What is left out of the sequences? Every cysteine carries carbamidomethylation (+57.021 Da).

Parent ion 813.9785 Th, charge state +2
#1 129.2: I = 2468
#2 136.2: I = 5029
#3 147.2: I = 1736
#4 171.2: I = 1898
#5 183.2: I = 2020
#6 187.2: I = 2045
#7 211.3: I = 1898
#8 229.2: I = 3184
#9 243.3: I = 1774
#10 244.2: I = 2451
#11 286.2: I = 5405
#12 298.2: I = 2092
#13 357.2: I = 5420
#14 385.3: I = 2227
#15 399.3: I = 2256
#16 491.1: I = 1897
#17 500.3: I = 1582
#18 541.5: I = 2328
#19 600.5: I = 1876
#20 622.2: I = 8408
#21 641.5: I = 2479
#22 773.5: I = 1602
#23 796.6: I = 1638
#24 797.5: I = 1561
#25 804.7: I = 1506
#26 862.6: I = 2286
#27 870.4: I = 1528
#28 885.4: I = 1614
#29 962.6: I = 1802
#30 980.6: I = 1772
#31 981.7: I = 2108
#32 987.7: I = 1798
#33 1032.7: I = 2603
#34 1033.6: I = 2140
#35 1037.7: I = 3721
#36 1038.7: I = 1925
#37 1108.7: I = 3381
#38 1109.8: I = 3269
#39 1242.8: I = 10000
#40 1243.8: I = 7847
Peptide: VEGVPLGLSSFPALLK (prob. 0.90)
Mods: none
Theoretical neutral mass: 1625.9392 Da
Error: +2.0 ppm
Explained intensity: 52%
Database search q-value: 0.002
Peak identities:
ion	m/z
y1	147.2
y5	541.5
y8	862.6
y10	1032.7
y12	1242.8
y12^2	622.2
b2	229.2
b3	286.2
b4	385.3
y1-H2O	129.2
y2-NH3	243.3
b2-H2O	211.3
a4	357.2
y10 M+1	1033.6
y12 M+1	1243.8

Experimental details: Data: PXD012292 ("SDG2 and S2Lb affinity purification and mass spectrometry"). Sample from Arabidopsis thaliana. Affinity purification-mass spectrometry was used to identify proteins interacting with the Arabidopsis histone H3K4 methyltransferase SDG2 and the COMPASS-like subunit S2Lb. Immunoprecipitates from myc-SDG2 and S2Lb-GFP expressing seedlings were compared with wild-type seedling controls across biological replicates. The sample: material: seedlings; time: 10 days old. Enzymatic digestion was performed using trypsin. Acquired on Orbitrap Fusion. MS2 resolution: low (0.5 m/z tolerance).